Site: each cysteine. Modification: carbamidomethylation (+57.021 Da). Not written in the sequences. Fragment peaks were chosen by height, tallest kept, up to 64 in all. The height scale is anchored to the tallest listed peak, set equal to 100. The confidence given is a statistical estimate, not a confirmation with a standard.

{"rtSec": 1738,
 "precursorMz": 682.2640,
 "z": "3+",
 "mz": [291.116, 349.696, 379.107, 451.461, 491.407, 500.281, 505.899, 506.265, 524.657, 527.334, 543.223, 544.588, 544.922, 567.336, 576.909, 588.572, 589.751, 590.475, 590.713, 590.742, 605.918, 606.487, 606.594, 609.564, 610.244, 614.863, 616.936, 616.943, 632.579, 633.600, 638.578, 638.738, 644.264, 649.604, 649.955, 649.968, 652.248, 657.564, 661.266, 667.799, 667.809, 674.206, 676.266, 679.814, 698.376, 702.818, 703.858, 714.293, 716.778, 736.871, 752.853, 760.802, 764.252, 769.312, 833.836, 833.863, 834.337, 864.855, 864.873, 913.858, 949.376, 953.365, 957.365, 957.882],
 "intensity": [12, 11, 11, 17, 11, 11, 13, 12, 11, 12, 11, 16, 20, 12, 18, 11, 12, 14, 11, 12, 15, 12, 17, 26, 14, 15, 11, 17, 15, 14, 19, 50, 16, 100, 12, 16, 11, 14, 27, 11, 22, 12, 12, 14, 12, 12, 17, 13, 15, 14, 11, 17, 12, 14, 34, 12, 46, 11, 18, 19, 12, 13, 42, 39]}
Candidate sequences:
* MSCFSRPS[Phospho]M[Oxidation]S[Phospho]PTPLDR (80%)
* MSCFSRPSM[Oxidation]S[Phospho]PT[Phospho]PLDR (15%)
Localization is not certain.
Protein match: Serine/arginine repetitive matrix protein 2 (SRRM2, Q9UQ35); Measured neutral mass: 2043.770 Da
Peak identities under the best match: 349.696 y(6)(2+), 379.107 b(3), 500.281 y(4), 589.751 y(10)-H3PO4(2+), 590.713 b(9)(2+), 638.578 y(15)(3+), 638.738 y(10)(2+), 649.604 precursor-H3PO4(3+), 667.799 y(11)-H3PO4(2+), 674.206 b(10)(2+), 676.266 precursor-H2O(3+), 698.376 y(6), 716.778 y(11)(2+), 764.252 b(12)-H2O(2+), 769.312 b(6), 833.836 y(13)(2+), 834.337 y(13)(2+) 13C, 864.873 y(14)-H3PO4(2+), 913.858 y(14)(2+), 957.365 y(15)(2+)

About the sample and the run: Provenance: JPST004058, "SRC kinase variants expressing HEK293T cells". Taxon: Homo sapiens. Sample conditions: strain: HEK293T; material: cell lysate; extract: TiO2 phosphopeptide enrichment. Proteins were proteolysed with trypsin.